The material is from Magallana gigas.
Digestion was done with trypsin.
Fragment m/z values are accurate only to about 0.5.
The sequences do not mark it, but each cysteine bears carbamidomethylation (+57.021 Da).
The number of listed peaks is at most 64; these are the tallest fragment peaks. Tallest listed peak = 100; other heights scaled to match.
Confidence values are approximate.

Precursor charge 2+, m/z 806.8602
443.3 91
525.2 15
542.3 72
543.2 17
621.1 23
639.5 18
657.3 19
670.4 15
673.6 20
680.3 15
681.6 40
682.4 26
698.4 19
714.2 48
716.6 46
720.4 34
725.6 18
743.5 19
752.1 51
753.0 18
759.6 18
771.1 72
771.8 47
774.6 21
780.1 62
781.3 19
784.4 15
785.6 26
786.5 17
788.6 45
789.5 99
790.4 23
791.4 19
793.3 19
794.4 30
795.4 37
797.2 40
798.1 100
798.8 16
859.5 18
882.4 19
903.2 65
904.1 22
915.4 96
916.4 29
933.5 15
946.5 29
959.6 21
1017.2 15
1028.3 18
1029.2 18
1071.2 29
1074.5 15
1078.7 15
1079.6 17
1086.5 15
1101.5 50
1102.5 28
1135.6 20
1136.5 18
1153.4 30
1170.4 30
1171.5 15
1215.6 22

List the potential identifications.
YSFNWNSGDVGPNR
Match probability: 0.99

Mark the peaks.
443.3	y4
525.2	y5-NH3
542.3	y5
543.2	y5 M+1
657.3	y6
670.4	a5
680.3	b5-H2O
698.4	b5
714.2	y7
784.4	y8-NH3 or a6
798.1	prec-H2O++
882.4	b7-NH3
915.4	y9
916.4	y9 M+1
1101.5	y10
1102.5	y10 M+1
1153.4	b10-NH3
1170.4	b10
1171.5	b10 M+1
1215.6	y11

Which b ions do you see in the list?
b5 and b10.

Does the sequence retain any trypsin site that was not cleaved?
Zero.

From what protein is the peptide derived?
alpha-L-fucosidase (CGI_10025772, K1QC26), residues 138 to 151; the same sequence is also encoded elsewhere (other genes: 2).

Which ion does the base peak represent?
m/z 798.1 is prec-H2O++: the whole peptide after loss of water.